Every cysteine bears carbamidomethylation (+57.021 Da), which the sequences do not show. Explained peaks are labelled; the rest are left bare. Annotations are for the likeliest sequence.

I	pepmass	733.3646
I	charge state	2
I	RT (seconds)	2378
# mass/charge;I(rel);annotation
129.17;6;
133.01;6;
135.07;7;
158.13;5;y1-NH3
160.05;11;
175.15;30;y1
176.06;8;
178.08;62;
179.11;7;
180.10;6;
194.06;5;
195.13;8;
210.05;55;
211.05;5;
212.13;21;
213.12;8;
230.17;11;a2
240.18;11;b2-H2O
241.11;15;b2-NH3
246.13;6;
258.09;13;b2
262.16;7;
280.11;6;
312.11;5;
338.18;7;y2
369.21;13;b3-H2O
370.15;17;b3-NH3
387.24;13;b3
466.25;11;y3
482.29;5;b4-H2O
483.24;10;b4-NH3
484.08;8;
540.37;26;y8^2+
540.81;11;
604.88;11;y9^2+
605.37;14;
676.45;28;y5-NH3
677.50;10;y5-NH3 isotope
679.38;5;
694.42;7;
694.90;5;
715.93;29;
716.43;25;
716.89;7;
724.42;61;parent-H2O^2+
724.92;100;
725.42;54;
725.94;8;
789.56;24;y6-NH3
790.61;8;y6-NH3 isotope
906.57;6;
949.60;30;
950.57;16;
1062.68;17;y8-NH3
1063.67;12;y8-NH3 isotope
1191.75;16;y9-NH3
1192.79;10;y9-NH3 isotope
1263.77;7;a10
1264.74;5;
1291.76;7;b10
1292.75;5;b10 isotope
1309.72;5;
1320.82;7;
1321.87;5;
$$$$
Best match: QEELCLARQYR [99%]
PTMs: only the fixed ones
Calculated monoisotopic mass: 1464.7143 Da
Precursor mass error: +0.2 ppm
Intensity explained: 41%
Bonds covered: 5 of 10
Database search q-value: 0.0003

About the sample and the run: The proteins had been digested by trypsin. The method of fragmentation was HCD. Fragment masses are of low resolution, good to about 0.5 m/z.